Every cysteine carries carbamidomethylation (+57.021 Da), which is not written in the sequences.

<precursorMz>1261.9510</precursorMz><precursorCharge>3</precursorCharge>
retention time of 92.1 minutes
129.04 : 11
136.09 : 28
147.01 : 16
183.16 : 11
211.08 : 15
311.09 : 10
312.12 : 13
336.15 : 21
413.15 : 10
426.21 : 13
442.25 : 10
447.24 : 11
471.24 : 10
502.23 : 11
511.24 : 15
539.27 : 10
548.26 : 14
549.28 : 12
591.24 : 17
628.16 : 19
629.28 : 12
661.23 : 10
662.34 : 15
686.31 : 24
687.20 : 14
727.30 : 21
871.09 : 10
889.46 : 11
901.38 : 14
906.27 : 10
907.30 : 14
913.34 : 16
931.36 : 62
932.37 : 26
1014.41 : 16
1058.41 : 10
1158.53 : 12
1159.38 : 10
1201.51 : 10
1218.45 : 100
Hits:
1. DGYYEVSVDKTNGEVTLAGGATSPLTGGLPATATEDVK (confidence 0.90)
Modifications: none | Theoretical neutral mass: 3782.8374 Da | Precursor error: -1.7 ppm | Matched intensity: 43% | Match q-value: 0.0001 | Neutral mass: 3782.831 Da
Fragment annotation:
- y1-H2O+, 129.04
- Y immonium, 136.09
- y1+, 147.01
- b3+, 336.15
- y5+, 591.24
- b5+, 628.16
- y6+, 662.34
- b12++, 686.31
- b6+, 727.30
- b8+, 913.34
- y9+, 931.36
- y9+ isotope, 932.37
- y12+, 1158.53
- y12+ isotope, 1159.38

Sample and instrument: The sample originates from Salmonella phage SPN3US. The digesting enzyme was trypsin. What were the spectra measured on? Orbitrap Fusion Lumos. The fragment scans are low resolution (about ±0.5 m/z).